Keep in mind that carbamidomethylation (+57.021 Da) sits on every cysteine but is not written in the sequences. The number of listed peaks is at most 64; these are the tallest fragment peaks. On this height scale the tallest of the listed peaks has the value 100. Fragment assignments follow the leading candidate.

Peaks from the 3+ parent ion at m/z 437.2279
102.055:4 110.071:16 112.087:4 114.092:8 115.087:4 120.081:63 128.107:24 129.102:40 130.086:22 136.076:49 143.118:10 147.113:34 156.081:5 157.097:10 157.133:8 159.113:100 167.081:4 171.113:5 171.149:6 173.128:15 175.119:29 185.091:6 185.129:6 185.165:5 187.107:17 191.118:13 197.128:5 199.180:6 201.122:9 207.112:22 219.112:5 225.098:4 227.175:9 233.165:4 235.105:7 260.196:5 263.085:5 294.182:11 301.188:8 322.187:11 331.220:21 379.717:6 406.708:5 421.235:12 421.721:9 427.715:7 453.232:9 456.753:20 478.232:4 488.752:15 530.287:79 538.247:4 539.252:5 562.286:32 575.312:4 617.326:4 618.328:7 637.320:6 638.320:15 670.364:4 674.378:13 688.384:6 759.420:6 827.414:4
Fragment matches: y1 +R 175.119; y2 +R 331.220; y6²⁺ 379.717; y7²⁺ +M[Oxidation] 453.232; y8²⁺ +A 488.752; y9²⁺ +F 562.286; b2 +SV 187.107; y5-NH3 670.364; y7-CH4SO²⁺ 421.235; y8-CH4SO²⁺ 456.753; y9-CH4SO²⁺ 530.287; a2 159.113; imm. R-NH3 112.087; imm. F 120.081
Sequences that fit: {"SVFAM[Oxidation]ALQDRR": "near certain, 99%"}
Molecular formula: C55H92N18O17S
Error: +0.8 ppm
Intensity explained: 45%
Cleavages seen: 6 of 10
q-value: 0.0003
Source protein: Unconventional myosin-VIIb (Myo7b, Q99MZ6)
Neutral mass: 1308.662 Da
Residues whose order the peaks leave open: S1-V2, A6-D9

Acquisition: The sample under study is from Mus musculus. Conditions of this sample: strain: C57BL/6; material: jejunum enterocytes. The proteins were cleaved with trypsin. The method of fragmentation was HCD.